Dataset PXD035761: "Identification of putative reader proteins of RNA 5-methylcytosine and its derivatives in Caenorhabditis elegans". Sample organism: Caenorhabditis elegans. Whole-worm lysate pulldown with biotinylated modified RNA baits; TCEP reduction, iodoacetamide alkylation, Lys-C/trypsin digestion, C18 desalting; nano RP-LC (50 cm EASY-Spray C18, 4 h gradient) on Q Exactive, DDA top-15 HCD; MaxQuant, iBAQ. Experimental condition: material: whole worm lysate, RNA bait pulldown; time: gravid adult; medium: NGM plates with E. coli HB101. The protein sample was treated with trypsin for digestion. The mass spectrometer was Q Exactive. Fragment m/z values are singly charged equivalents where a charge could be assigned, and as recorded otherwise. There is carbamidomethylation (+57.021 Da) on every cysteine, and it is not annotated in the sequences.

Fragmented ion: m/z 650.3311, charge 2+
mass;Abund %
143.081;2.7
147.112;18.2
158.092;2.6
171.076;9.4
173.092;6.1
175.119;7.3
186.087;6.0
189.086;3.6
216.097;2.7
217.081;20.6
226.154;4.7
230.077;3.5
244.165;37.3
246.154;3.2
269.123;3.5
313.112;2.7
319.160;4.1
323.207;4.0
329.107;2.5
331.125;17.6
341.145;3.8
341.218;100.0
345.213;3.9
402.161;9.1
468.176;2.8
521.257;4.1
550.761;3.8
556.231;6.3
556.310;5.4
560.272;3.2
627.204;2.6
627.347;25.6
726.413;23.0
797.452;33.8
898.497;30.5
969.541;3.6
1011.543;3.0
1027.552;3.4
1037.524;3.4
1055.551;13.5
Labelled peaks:
  147.112 y1
  158.092 int. NA-CO
  173.092 int. AT
  186.087 int. NA
  189.086 a2
  216.097 int. SQ
  217.081 b2
  226.154 y2-H2O
  230.077 int. DN
  244.165 y2
  313.112 b3-H2O
  323.207 y3-H2O
  331.125 b3
  341.218 y3
  402.161 b4
  556.231 b6-H2O
  556.310 y5
  627.347 y6
  726.413 y7
  797.452 y8
  898.497 y9
  969.541 y10
Matches:
1. TDNATAVASQPPK: 99%
Modifications: none | Formula: C54H90N16O21 | Monoisotopic mass: 1298.6466 Da | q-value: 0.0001 | From protein: rRNA-processing protein FYV7 (CELE_F10E9.11, Q95QL6) | Position in protein: 7-19 | Organism: Caenorhabditis elegans